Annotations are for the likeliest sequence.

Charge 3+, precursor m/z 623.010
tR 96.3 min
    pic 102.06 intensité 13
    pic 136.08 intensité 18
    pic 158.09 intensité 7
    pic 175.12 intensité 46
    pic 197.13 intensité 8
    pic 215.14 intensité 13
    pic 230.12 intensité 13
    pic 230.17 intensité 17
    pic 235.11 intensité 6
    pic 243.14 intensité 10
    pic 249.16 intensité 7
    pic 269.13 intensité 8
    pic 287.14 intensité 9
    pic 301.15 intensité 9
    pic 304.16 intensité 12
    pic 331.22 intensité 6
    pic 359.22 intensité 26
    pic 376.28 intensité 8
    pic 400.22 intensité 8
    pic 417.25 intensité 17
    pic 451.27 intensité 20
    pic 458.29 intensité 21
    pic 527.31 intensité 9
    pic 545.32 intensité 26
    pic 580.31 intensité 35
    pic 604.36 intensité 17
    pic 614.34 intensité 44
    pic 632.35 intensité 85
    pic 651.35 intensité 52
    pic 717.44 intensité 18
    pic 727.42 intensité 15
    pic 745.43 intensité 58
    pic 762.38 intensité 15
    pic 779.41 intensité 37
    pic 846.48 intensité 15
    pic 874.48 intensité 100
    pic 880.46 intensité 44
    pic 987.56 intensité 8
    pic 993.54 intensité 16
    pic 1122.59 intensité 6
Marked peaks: y(1) = 175.12, y(2) = 304.16, y(3) = 417.25, y(4) = 580.31, y(5) = 651.35, y(6) = 779.41, y(7) = 880.46, y(8) = 993.54, y(9) = 1122.59, b(1) = 359.22, b(2) = 458.29, b(3) = 545.32, b(4) = 632.35, b(5) = 745.43, b(6) = 874.48, b(7) = 987.56, y(1)-NH3 = 158.09, y(2)-NH3 = 287.14, y(3)-NH3 = 400.22, y(6)-NH3 = 762.38, b(3)-H2O = 527.31, b(4)-H2O = 614.34, b(5)-H2O = 727.42, a(1) = 331.22, a(4) = 604.36, a(5) = 717.44, a(6) = 846.48, internal-LT-H2O = 197.13, internal-LT = 215.14, internal-TQ = 230.12, internal-AY = 235.11, internal-LE = 243.14, internal-TQA = 301.15, imm(E) = 102.06, imm(Y) = 136.08, whole tag = 230.17
Proposed sequence: [TMT6plex]-EVSSLELTQAYLER, probability 99%
Chemical formula: C79[13C]4H136N19[15N]O28
Theoretical neutral mass: 1865.9937 Da
Matched intensity: 95%
Backbone bonds with an ion: 13 of 13
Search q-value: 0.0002
From protein: Glutamyl-tRNA(Gln) amidotransferase subunit A (gatA, B8FXM3)
Residues: 19-32
Species: Desulfitobacterium hafniense
Order taken from the database: none

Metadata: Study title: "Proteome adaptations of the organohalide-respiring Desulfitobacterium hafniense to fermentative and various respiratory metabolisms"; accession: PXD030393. Biological source: Desulfitobacterium hafniense DCB-2. Sample details: strain: DCB-2; material: cells; extract: OFF-Gel peptide fraction; fraction: 01. Enzymatic digestion was performed using trypsin. The instrument in this experiment was Orbitrap Fusion Lumos; ions were fragmented by HCD.